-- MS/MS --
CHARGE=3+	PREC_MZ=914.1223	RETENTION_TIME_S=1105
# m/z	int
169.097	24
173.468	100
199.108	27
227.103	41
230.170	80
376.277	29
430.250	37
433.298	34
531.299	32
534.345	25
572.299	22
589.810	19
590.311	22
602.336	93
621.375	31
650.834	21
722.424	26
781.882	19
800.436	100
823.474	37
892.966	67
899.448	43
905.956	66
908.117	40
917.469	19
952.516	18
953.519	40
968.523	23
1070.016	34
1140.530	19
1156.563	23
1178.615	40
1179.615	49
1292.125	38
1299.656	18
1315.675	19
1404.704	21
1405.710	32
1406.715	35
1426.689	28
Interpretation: [+229.1629]-AETAPTPASTSAPEPEETTSTGK[+229.1629] with a sodium ion in place of a proton (+21.982 Da); the site is not settled
How sure: very likely
Species: Chaetomium thermophilum
Identified fragments: 169.097 internal-AP; 199.108 internal-PT; 227.103 internal-PE; 230.170 whole tag; 376.277 y1; 430.250 b2; 433.298 y2; 531.299 b3; 534.345 y3; 589.810 y9++; 590.311 y9++ iso1; 602.336 b4; 621.375 y4; 722.424 y5; 800.436 b6; 823.474 y6; 908.117 p-H2O+++; 952.516 y7; 968.523 b8; 1070.016 y19++; 1178.615 y9; 1179.615 y9 iso1; 1426.689 y11

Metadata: The sample under study is from Thermochaetoides thermophila. Recorded for this sample: strain: CGMCC 3.17990; material: mycelium; medium: CCM medium; time: 3 days growth; temperature: 30, 50 and 55 °C mixed in one TMT set; fraction: 1. The proteins were cleaved with trypsin. The mass spectrometer used was Q Exactive Plus, with HCD as the fragmentation method.